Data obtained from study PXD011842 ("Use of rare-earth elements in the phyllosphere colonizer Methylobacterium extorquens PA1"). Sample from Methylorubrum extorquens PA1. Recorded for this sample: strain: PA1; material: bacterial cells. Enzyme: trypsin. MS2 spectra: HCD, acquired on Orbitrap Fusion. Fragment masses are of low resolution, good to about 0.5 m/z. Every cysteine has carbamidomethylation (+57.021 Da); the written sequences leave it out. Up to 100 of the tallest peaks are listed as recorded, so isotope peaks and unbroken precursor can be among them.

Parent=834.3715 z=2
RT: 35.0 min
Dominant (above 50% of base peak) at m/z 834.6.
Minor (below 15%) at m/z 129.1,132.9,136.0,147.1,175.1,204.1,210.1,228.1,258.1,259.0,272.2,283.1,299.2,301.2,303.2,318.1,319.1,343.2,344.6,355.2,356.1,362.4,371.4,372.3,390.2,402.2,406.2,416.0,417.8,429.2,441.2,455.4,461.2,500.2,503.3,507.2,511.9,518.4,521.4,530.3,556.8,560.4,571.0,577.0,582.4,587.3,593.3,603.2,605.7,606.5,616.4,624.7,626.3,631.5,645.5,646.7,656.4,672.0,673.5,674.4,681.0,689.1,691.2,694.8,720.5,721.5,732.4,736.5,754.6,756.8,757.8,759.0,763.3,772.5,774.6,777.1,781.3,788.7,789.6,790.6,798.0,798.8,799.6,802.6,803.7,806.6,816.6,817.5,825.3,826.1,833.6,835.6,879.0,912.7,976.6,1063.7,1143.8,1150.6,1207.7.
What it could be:
* ASCAAGSSGM[Oxidation]VGICARP: secure, 99%
Chemical formula: C64H110N22O24S3 | Calculated monoisotopic mass: 1666.7225 Da | Cleavages seen: 12 of 16 | Residues the ladder does not order: A1-C3, G9-M10, R16-P17
Matched peaks:
503.3,y4
825.3,precursor-H2O(2+)
343.2,y3
673.5,y6
1063.7,y10
976.6,y9
1207.7,y12
272.2,y2
461.2,b5
301.2,b3-H2O
772.5,y7
587.3,b7-H2O
1150.6,y11
319.1,b3
500.2,b6-H2O
372.3,b4-H2O
616.4,y5
390.2,b4
754.6,y7-H2O
656.4,y6-NH3
518.4,b6